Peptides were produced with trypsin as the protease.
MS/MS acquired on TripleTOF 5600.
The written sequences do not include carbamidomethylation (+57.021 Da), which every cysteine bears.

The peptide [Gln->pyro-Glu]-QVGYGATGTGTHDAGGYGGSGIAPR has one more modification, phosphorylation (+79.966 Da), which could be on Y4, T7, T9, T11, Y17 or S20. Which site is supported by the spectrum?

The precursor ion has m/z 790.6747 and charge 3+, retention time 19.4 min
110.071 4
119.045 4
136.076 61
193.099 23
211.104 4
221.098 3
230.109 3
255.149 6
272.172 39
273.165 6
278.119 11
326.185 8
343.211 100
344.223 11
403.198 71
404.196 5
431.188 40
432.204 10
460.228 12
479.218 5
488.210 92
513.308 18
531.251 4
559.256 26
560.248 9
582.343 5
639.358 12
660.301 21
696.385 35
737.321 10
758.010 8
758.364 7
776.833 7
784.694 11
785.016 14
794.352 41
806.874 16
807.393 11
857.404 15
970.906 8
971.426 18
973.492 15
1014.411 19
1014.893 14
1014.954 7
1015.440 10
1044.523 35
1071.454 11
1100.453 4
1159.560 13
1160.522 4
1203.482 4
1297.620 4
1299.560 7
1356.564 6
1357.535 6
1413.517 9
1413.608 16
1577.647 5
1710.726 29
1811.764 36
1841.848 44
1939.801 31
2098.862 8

On the basis of y(7) at 737.321 and y(8) at 794.352, the site that fits is S20, not Y17. Compatible with y(7) at 737.321, y(8) at 794.352 and b(16) at 1413.608: S20. Not compatible: T11. Localization to S20 is in line with y(7) at 737.321, y(8) at 794.352 and b(16) at 1413.608; localization to T9 is not. The location is S20: [Gln->pyro-Glu]-QVGYGATGTGTHDAGGYGGS[Phospho]GIAPR.

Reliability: high
Fragment assignments: [(343.211, "y(3)"), (488.210, "b(5)"), (403.198, "a(4)"), (136.076, "Y immonium"), (1841.848, "y(21)-98"), (794.352, "y(8)"), (431.188, "b(4)"), (272.172, "y(2)"), (1811.764, "y(19)"), (696.385, "y(8)-98"), (1044.523, "y(12)-98"), (1939.801, "y(21)"), (1710.726, "y(18)"), (559.256, "b(6)"), (193.099, "b(2)-18"), (660.301, "b(7)"), (1014.411, "b(22)^2+"), (513.308, "y(5)"), (806.874, "y(18)-98^2+"), (1413.608, "b(16)"), (857.404, "y(19)-98^2+"), (973.492, "y(11)-98"), (785.016, "precursor-17^3+"), (1159.560, "y(13)-98"), (639.358, "y(7)-98"), (1071.454, "y(11)"), (737.321, "y(7)"), (2098.862, "b(23)"), (758.010, "precursor-98^3+"), (326.185, "y(3)-17"), (776.833, "y(16)^2+"), (1299.560, "b(14)"), (1356.564, "b(15)"), (255.149, "y(2)-17"), (479.218, "y(9)^2+"), (582.343, "y(6)-98"), (211.104, "b(2)"), (110.071, "H immonium")]